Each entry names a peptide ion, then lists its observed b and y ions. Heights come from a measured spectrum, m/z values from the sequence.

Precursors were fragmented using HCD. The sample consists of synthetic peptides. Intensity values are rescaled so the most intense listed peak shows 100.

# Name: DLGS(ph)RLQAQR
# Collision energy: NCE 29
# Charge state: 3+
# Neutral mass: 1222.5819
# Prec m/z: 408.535
  175.119 ... 100 (y1)
  229.118 ... 51 (b2)
  303.178 ... 18 (y2)
  374.215 ... 85 (y3)
  386.233 ... 14 (y6^2+)
  502.273 ... 59 (y4)
  615.357 ... 63 (y5)

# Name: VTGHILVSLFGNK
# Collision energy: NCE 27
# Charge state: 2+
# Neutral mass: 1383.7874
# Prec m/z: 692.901
  147.113 ... 33 (y1)
  201.123 ... 30 (b2)
  261.156 ... 24 (y2)
  318.177 ... 27 (y3)
  395.204 ... 81 (b4)
  465.246 ... 16 (y4)
  508.288 ... 71 (b5)
  564.332 ... 38 (y10^2+)
  592.843 ... 53 (y11^2+)
  621.372 ... 40 (b6)
  643.367 ... 79 (y12^2+)
  665.362 ... 73 (y6)
  720.440 ... 38 (b7)
  764.430 ... 37 (y7)
  877.514 ... 100 (y8)
  990.598 ... 76 (y9)
  1067.625 ... 20 (b10)
  1184.679 ... 22 (y11)

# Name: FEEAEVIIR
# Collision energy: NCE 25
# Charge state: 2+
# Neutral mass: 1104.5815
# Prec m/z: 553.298
  175.119 ... 6 (y1)
  277.118 ... 68 (b2)
  288.203 ... 7 (y2)
  401.287 ... 15 (y3)
  406.161 ... 17 (b3)
  415.243 ... 1 (y7^2+)
  477.198 ... 6 (b4)
  479.764 ... 2 (y8^2+)
  500.355 ... 18 (y4)
  606.241 ... 4 (b5)
  629.398 ... 24 (y5)
  700.435 ... 39 (y6)
  705.309 ... 2 (b6)
  818.393 ... 2 (b7)
  829.478 ... 100 (y7)
  958.520 ... 13 (y8)